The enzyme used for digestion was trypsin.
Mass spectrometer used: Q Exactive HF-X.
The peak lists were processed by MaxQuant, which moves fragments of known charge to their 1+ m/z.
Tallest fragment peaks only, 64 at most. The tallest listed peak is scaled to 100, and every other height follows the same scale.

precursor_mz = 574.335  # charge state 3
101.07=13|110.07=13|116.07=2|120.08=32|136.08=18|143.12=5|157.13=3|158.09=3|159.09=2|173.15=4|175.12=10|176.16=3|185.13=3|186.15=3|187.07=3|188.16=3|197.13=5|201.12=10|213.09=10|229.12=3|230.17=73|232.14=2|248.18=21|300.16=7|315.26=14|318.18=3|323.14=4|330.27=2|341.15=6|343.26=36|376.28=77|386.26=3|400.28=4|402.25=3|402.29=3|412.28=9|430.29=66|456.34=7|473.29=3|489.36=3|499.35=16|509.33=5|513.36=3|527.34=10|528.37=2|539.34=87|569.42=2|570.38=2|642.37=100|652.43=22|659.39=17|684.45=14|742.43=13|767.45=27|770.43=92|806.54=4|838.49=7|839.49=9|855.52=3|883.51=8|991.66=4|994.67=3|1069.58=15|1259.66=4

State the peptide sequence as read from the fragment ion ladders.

From precursor m/z 574.335 and charge 3+, the neutral mass comes to 1719.983 Da.

Reading from the C-terminal end, the y series starts at water plus a proton (19.018):
y1 376.28: +357.26 = K(+229.16)
y2 539.34: +163.06 = Y
y3 652.43: +113.09 = L/I
y4 767.45: +115.02 = D
y5 838.49: +71.04 = A
Whole peptide (MH+) minus the last y ion: 882.50 = an unresolved gap

b ladder from the N-terminus, baseline proton = 1.007:
b1 343.26: +342.25 = L/I with the terminal +229.16
b2 430.29: +87.03 = S
b3 527.34: +97.05 = P
b4 642.37: +115.03 = D
b5 770.43: +128.06 = Q
b6 883.51: +113.08 = L/I
b ion 1069.58: +186.07 = maybe W, or A + D, or E + G; order not shown
(MH+ - H2O) less the final b ion: 633.40 = an unresolved gap

The peptide comes out as [TMT6plex]-ISPDQLADLYK[TMT6plex], calculated mass 1719.981 Da. These steps cannot tell L from I.

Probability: 0.99
Ions assigned: 101.07 -> imm(Q), 136.08 -> imm(Y), 157.13 -> internal LA-CO, 185.13 -> internal LA, 187.07 -> internal AD, 201.12 -> internal DL-CO, 213.09 -> internal PD, 229.12 -> internal DL, 230.17 -> tag ion, 300.16 -> internal LAD, 315.26 -> a1, 341.15 -> internal PDQ, 343.26 -> b1, 376.28 -> y1, 402.29 -> a2, 412.28 -> b2-H2O, 430.29 -> b2, 499.35 -> a3, 509.33 -> b3-H2O, 527.34 -> b3, 539.34 -> y2, 642.37 -> b4, 652.43 -> y3, 742.43 -> a5, 767.45 -> y4, 770.43 -> b5, 838.49 -> y5, 855.52 -> a6, 883.51 -> b6, 1069.58 -> b8